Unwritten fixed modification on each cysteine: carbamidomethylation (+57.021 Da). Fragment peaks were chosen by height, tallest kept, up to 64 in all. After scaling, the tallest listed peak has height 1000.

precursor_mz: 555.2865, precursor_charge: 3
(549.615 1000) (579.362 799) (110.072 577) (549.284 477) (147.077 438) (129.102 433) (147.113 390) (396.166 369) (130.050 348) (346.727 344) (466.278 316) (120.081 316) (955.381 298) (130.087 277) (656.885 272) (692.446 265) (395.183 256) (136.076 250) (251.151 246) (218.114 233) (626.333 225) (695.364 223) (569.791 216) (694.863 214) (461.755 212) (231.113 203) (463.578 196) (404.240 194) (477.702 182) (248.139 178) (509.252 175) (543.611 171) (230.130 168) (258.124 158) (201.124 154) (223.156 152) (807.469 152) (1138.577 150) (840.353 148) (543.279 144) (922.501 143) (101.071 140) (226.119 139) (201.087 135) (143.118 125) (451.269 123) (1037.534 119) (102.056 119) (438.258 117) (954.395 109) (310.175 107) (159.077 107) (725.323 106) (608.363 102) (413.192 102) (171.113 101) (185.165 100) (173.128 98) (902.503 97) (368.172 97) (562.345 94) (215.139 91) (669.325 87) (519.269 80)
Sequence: QFHLTDDDLLRYK, confident, 99%
Species: Homo sapiens; Measured neutral mass: 1662.838 Da; Order not shown by the fragments: Q1-F2
Fragment matches: 101.071 a1; 110.072 immonium H; 120.081 immonium F; 129.102 y1-H2O; 130.087 y1-NH3; 136.076 immonium Y; 147.077 y2-NH3++; 147.113 y1; 215.139 internal LT; 223.156 internal HL-CO; 248.139 a2; 251.151 internal HL; 258.124 b2-H2O; 310.175 y2; 346.727 y5++; 395.183 b3-H2O; 396.166 b3-NH3; 404.240 y6++; 413.192 b3; 461.755 y7++; 463.578 y11+++; 466.278 y3; 477.702 b8-H2O++; 509.252 b4-NH3; 519.269 y8++; 549.284 prec-H2O+++; 549.615 prec-NH3+++; 569.791 y9++; 579.362 y4; 626.333 y10++; 669.325 b11-NH3++; 692.446 y5; 694.863 y11++; 695.364 y11++ iso1; 725.323 b6-NH3; 807.469 y6; 840.353 b7-NH3; 922.501 y7; 954.395 b8-H2O; 955.381 b8-NH3; 1037.534 y8; 1138.577 y9

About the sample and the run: Organism of origin: Homo sapiens. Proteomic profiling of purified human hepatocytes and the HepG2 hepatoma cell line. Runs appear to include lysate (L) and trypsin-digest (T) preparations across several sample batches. Sample conditions: method: Q Exactive, LC-MS/MS. Proteolysis was carried out with trypsin. Acquired with HCD fragmentation.